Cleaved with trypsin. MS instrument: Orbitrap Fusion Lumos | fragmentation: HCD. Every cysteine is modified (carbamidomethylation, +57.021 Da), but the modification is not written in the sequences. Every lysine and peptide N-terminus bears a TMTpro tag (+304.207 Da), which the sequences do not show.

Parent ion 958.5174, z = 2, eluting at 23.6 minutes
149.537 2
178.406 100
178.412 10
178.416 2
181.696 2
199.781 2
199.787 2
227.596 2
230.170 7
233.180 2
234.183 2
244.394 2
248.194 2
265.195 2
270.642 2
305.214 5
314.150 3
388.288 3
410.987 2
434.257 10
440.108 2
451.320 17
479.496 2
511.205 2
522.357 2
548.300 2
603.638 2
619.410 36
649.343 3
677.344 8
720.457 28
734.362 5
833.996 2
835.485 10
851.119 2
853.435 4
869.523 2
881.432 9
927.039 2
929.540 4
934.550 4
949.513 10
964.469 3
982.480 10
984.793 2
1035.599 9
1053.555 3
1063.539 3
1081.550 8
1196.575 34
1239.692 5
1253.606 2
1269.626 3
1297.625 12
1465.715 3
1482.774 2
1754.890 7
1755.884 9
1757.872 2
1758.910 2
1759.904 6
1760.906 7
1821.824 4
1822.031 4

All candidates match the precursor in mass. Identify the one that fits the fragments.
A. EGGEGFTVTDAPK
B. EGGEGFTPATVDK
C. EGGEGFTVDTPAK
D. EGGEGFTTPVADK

Candidate C. Tally of matched b and y ions: 16 for A, 12 for B, 19 for C and 12 for D.

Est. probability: 99%
Matched peaks: y1 (451.320), y2 (522.357), y3 (619.410), y4 (720.457), y5 (835.485), y6 (934.550), y7 (1035.599), y9 (1239.692), y12 (1482.774), b1 (434.257), b3 (548.300), b4 (677.344), b5 (734.362), b6 (881.432), b7 (982.480), b8 (1081.550), b9 (1196.575), b10 (1297.625), b12 (1465.715), b7-H2O (964.469), b8-H2O (1063.539), a4 (649.343), a6 (853.435), a8 (1053.555), a10 (1269.626), p-H2O 2+ (949.513), intact tag (305.214)